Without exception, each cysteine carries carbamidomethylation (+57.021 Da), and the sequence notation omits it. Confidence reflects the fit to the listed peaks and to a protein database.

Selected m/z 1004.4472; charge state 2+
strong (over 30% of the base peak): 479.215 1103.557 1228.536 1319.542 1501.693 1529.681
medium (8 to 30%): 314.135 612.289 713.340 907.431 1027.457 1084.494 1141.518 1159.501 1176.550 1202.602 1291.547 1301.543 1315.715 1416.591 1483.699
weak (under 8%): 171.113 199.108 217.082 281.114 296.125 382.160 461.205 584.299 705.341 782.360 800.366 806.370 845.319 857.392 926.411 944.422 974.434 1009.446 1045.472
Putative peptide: AGAGAFHTSGSTGGCPIPTDF
Estimated confidence: 99%
PTMs: only the fixed ones | Theoretical neutral mass: 2006.8792 Da | Precursor error: +0.3 ppm | Backbone bonds with an ion: 12 of 20 | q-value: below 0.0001 | Precursor neutral mass: 2006.880 Da | Residues the ladder does not order: A1-H7, D20-F21
Annotation: 171.113 (internal PT-CO), 199.108 (internal PT), 217.082 (internal TD), 281.114 (y2), 296.125 (internal PTD-H2O), 314.135 (internal PTD), 382.160 (y3), 461.205 (y4-H2O), 479.215 (y4), 612.289 (b7), 713.340 (b8), 782.360 (b9-H2O), 800.366 (b9), 857.392 (b10), 926.411 (b11-H2O), 944.422 (b11), 1027.457 (b12-H2O), 1045.472 (b12), 1084.494 (b13-H2O), 1159.501 (b14), 1291.547 (a15), 1301.543 (b15-H2O), 1319.542 (b15), 1416.591 (b16), 1501.693 (a17), 1529.681 (b17)

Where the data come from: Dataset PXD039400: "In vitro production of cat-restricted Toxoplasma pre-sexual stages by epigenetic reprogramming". Species in the dataset: Homo sapiens and Toxoplasma gondii RH. Sample details: strain: RH AP2XII-1 mAID / AP2XI-2 mAID; material: infected human foreskin fibroblast cells; genotype: AP2XII-1 and AP2XI-2 conditional double knockdown (auxin-inducible degron); treatment: indole-3-acetic acid (AP2 depletion); time: 48 h; medium: DMEM with 10% fetal bovine serum. The protease used was trypsin. MS/MS acquired on Q Exactive HF.